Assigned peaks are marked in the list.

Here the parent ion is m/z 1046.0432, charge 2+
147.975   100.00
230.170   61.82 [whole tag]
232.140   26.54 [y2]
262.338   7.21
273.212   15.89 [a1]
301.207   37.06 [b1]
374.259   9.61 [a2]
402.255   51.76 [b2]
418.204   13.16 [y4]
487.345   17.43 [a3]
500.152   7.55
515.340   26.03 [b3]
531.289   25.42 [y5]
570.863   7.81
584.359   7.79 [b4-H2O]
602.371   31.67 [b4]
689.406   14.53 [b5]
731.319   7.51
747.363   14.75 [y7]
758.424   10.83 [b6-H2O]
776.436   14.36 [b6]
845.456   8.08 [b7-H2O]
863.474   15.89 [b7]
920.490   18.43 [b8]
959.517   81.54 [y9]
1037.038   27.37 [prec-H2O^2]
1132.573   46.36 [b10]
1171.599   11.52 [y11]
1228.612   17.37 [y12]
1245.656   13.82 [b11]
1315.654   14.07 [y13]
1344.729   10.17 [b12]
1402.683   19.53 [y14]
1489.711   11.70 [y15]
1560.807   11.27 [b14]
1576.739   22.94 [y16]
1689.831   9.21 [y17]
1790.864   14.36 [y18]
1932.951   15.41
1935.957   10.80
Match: (+229.16)-ATLSSSSGPDLVSELGEGR - 0.99
Theoretical neutral mass: 2090.0694 Da; Bonds covered: 14 of 18; Source protein: LIM domain 7 (LMO7, A0A8C0QLF0); Observed mass: 2090.072 Da; Residues whose order the peaks leave open: P9-D10, S13-E14, G16-E17, G18-R19

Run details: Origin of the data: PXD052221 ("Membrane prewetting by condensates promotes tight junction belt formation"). Organism: Canis lupus familiaris. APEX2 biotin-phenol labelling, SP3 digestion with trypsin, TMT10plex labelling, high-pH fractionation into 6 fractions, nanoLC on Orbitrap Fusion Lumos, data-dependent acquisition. Recorded for this sample: strain: MDCK-II. The digestion used trypsin. Instrument for these spectra: Orbitrap Fusion Lumos.